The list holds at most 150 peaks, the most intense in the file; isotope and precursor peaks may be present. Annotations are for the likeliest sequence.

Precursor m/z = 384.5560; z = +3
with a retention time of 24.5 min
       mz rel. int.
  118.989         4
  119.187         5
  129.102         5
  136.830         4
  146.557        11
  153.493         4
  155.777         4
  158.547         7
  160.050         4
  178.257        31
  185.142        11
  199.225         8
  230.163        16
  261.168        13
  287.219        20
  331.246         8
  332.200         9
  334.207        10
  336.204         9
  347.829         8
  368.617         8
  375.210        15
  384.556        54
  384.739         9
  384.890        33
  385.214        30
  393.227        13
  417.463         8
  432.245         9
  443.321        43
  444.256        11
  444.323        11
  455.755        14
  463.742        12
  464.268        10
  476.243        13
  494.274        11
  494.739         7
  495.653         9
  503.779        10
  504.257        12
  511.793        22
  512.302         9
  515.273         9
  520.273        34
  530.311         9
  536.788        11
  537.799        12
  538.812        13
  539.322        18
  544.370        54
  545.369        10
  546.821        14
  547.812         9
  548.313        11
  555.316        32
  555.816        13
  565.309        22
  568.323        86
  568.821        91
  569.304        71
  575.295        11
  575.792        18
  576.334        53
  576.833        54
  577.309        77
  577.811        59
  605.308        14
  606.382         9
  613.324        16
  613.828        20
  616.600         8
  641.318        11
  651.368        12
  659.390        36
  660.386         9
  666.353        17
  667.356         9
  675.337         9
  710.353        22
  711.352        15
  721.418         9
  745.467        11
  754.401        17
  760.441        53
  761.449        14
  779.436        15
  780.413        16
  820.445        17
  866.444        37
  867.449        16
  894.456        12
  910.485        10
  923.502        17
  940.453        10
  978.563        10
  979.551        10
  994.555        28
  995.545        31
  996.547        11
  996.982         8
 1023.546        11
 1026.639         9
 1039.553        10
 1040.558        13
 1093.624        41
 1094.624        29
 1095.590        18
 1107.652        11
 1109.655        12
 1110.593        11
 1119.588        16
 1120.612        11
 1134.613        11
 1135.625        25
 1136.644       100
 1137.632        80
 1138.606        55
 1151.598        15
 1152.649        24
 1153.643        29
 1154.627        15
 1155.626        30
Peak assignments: y1-H2O = 129.10, z2 = 230.16, c2 = 287.22, precursor+++ = 384.56, precursor+++ 13C = 384.89, z3 = 393.23, c3 = 443.32, c3 13C = 444.32, z4 = 494.27, c8++ = 511.79, c4 = 544.37, c4 13C = 545.37, precursor++ = 576.33, precursor++ 13C = 576.83, c5 = 659.39, z6 = 710.35, z6+H = 711.35, c6 = 760.44, c6 13C = 761.45, z7 = 866.44, z7 13C = 867.45, c7 = 923.50, z8 = 979.55, y8 = 995.55, y8 13C = 996.55
Interpretation: RIRTDTYVK
Conf.: high, 99%
Modified residues: none; Error: +0.3 ppm; Protein match: DNA replication factor Cdt1 (CDT1, Q9H211); Observed mass: 1150.646 Da; Order not shown by the fragments: none

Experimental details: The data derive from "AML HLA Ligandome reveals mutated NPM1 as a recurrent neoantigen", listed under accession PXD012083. The analysed material came from Homo sapiens. Sample details: clinical group: acute myeloid leukemia; extract: HLA-bound peptides (immunoprecipitation). There was no protease digestion in this experiment. Fragmentation | EThcD.